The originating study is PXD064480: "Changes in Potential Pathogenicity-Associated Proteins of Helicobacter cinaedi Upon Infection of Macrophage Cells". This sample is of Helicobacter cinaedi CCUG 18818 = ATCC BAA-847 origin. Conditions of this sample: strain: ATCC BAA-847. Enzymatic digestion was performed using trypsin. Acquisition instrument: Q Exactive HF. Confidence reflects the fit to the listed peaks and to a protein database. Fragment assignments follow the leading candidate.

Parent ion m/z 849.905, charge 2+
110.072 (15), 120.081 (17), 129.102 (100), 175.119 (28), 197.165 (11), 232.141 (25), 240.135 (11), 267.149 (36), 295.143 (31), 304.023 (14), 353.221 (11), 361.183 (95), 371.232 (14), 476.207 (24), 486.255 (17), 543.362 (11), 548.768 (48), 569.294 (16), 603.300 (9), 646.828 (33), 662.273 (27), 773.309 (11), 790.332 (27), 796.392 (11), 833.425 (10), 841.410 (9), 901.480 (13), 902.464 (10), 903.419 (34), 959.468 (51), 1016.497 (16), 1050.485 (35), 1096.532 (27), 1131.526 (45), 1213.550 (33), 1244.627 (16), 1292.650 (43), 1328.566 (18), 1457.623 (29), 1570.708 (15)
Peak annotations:
mz,ion
175.119,y1
232.141,y2
361.183,y3
476.207,y4
662.273,y6
790.332,y7
903.419,y8
1050.485,y9
1213.550,y10
1328.566,y11
1457.623,y12
1570.708,y13
371.232,b3
486.255,b4
796.392,b6
773.309,y7-NH3
353.221,b3-H2O
603.300,b10-H2O++
120.081,imm. F
Best candidate: KLEDYFIQGEN[Deamidated]EGR
Certainty: 0.99
Molecular formula: C74H111N19O27; Theoretical neutral mass: 1697.7897 Da; Share of listed intensity explained: 46%; Backbone bonds with an ion: 12 of 13; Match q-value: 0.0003; Precursor neutral mass: 1697.795 Da